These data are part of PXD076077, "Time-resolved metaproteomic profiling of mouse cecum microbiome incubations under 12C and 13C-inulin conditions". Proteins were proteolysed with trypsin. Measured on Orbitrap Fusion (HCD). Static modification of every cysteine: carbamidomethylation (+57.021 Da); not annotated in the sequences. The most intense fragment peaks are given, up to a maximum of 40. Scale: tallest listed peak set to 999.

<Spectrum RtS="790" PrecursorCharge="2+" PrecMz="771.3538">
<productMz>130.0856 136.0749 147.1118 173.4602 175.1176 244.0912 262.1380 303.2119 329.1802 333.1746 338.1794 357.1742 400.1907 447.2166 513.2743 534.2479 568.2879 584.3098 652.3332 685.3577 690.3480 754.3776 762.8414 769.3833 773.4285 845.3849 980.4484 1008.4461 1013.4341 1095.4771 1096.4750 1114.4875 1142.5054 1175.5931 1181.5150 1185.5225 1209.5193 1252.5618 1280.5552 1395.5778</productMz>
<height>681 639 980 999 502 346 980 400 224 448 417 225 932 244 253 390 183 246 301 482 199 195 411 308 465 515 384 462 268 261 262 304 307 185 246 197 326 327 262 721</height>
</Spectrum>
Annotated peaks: 147.1118: y1 +K, 262.1380: y2 +D, 333.1746: y3 +A, 447.2166: y4 +N, 534.2479: y5 +S, 1142.5054: y10, 400.1907: b4, 513.2743: b5 +I, 584.3098: b6 +A, 685.3577: b7 +T, 845.3849: b8 +C, 1008.4461: b9 +Y, 1095.4771: b10 +S, 1209.5193: b11 +N, 1280.5552: b12 +A, 1395.5778: b13 +D, 130.0856: y1-NH3, 980.4484: a9, 1252.5618: a12, 762.8414: precursor-NH3²⁺, 244.0912: internal AGD, 357.1742: internal AGDI, 136.0749: imm. Y, 1096.4750: b10 13C
Possible identities:
1. RAGDIATCYSNADK, probability 99%
Chemical formula: C62H100N20O24S; Precursor error: -0.6 ppm; Share of listed intensity explained: 67%; Precursor neutral mass: 1540.693 Da; Order taken from the database: R1-D4